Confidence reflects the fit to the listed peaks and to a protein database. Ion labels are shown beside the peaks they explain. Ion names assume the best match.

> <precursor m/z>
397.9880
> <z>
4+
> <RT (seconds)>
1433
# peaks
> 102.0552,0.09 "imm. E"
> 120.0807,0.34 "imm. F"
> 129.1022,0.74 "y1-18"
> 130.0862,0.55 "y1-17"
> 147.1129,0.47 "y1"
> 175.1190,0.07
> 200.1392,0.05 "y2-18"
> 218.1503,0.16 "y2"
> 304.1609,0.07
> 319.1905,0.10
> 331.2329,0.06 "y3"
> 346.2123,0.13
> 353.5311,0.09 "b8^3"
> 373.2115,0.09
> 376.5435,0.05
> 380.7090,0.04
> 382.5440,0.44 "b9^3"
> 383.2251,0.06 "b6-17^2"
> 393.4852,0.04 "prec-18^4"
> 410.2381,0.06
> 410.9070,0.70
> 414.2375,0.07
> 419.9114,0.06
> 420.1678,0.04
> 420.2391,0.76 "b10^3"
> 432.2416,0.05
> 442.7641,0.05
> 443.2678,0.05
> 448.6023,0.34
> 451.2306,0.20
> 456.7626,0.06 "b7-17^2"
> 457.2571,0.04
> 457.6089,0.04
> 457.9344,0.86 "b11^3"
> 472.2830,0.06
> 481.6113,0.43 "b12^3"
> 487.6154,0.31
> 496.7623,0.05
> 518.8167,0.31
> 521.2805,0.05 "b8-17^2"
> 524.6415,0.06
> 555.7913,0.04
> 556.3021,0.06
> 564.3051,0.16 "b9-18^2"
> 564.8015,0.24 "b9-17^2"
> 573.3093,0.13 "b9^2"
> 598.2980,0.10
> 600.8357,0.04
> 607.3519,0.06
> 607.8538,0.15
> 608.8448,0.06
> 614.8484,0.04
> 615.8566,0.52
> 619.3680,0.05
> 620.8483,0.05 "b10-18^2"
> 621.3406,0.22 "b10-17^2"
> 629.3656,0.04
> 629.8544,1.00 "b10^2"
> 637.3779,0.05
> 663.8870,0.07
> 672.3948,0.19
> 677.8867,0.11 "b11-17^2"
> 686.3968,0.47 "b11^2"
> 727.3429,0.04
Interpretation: RRLAERFESLLAK (very likely)
Modified residues: none; Formula: C70H121N23O19; Monoisotopic mass: 1587.9209 Da; Precursor error: +1.2 ppm; Matched intensity: 63%; Bond coverage: 5 of 12; Species: Akkermansia muciniphila; Order not shown by the fragments: R1-E8
Apparently also in the isolation window: KRPAPSPEEFFER, 4+, precursor 398.21. Ions: y1 = 175.1190, y2 = 304.1609, y3 = 451.2306, y4 = 598.2980, b6 = 637.3779, y5 = 727.3429

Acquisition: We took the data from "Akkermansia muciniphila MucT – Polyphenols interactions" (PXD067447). The sample is from Akkermansia muciniphila ATCC BAA-835. Sample conditions: strain: MucT (ATCC BAA-835); material: cells; medium: basal medium; treatment: vehicle control; time: 12 h. The proteins were cleaved with trypsin. Instrument: Orbitrap Exploris 480, HCD.